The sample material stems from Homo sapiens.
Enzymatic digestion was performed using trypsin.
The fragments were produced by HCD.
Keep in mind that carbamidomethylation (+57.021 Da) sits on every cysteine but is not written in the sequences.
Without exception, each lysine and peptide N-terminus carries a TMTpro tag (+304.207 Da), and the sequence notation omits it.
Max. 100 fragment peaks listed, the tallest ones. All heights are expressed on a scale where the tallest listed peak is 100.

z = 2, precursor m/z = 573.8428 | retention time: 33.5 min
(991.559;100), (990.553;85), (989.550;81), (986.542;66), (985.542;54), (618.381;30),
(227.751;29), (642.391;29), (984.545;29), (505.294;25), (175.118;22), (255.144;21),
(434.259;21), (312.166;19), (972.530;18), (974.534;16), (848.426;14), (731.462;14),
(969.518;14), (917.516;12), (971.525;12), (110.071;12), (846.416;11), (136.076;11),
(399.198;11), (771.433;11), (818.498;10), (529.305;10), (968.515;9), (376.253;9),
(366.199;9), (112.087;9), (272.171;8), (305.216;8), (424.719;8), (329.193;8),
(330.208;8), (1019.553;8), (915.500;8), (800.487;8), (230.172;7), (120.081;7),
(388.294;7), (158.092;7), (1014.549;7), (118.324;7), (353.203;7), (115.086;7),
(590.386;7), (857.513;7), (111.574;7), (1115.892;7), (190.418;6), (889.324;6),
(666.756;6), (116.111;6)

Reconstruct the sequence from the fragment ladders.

Precursor m/z 573.8428, charge 2+, neutral mass 1145.671 Da.

y ions: C-terminus first, starting mass water plus a proton (19.018):
y1 175.118: +156.100 = R
y2 272.171: +97.053 = P
y3 329.193: +57.022 = G
y5 529.305: +200.112 = maybe L/I + S, or T + V; order not shown
y6 642.391: +113.086 = L/I
y7 771.433: +129.042 = E
From the last y ion to the whole peptide (MH+): 375.25 = A with the terminal +304.21

Take a proton (1.007) as the start and read the b series from the N-terminus:
b1 376.253: +375.246 = A with the terminal +304.21
b2 505.294: +129.041 = E
b3 618.381: +113.087 = L/I
b4 731.462: +113.081 = L/I
b5 818.498: +87.036 = S
Remainder from the last b ion to MH+ minus water: 310.17 = an unread stretch

Matched to AELISGPR, 1145.673 Da calc. Note that the steps do not separate L from I.

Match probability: 0.99
Explained peaks: [(112.087, "immonium R-NH3"), (158.092, "y1-NH3"), (175.118, "y1"), (255.144, "y2-NH3"), (272.171, "y2"), (305.216, "cleaved tag"), (312.166, "y3-NH3"), (329.193, "y3"), (376.253, "b1"), (399.198, "y4-NH3"), (505.294, "b2"), (529.305, "y5"), (590.386, "a3"), (618.381, "b3"), (642.391, "y6"), (731.462, "b4"), (771.433, "y7"), (800.487, "b5-H2O"), (818.498, "b5"), (857.513, "b6-H2O")]